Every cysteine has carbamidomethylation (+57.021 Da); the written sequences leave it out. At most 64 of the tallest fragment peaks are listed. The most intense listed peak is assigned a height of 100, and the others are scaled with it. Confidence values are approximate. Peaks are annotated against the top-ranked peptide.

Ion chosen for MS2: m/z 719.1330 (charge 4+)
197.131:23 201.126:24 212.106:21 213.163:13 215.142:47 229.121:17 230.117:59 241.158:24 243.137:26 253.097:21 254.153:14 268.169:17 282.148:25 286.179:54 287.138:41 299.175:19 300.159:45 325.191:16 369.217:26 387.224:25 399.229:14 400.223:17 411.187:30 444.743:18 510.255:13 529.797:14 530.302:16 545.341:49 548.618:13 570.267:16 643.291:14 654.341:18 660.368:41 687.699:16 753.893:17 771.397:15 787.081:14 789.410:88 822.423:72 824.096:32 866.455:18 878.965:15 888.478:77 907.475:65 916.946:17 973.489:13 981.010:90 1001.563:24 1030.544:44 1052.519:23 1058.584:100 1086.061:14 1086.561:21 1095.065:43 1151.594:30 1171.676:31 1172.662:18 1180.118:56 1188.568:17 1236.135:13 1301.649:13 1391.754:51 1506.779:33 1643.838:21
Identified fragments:
545.341,y(4)
660.368,y(5) +D
789.410,y(6) +E
888.478,y(7) +V
444.743,y(7)++
1001.563,y(8) +L
1058.584,y(9) +G
529.797,y(9)++
1171.676,y(10) +L
1391.754,y(12) +GY
1506.779,y(13) +D
753.893,y(13)++
1643.838,y(14) +H
822.423,y(14)++
548.618,y(14)+++
878.965,y(15)++ +I
907.475,y(16)++ +G
981.010,y(17)++ +F
654.341,y(17)+++
1030.544,y(18)++ +V
1095.065,y(19)++ +E
1180.118,y(21)++ +GL
787.081,y(21)+++
286.179,b(3) +TAL
387.224,b(4) +T
771.397,y(6)-H2O
1086.061,y(19)-H2O++
1086.561,y(19)-NH3++
268.169,b(3)-H2O
369.217,b(4)-H2O
530.302,y(9)++ M+1
ID: TALTQGLEVFGIHDGYLGLVEDRIEK [almost certain, 99%]
Molecular formula: C129H205N33O41
Cleavages seen: 18 of 25
Protein match: ATP-dependent 6-phosphofructokinase (pfkA, B6EMS4)
Protein positions: 27-52
Taxon: Aliivibrio salmonicida
Residues whose order the peaks leave open: T1-L3, G6-L7, G15-Y16, R23-K26

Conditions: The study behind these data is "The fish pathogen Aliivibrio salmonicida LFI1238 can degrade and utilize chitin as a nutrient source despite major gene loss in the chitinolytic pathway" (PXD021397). Species of origin: Aliivibrio salmonicida LFI1238. The sample: strain: LFI1238; medium: minimal medium with 1% beta-chitin as sole carbon source; time: mid-exponential phase. Protease used: trypsin. Measured on Q Exactive (HCD).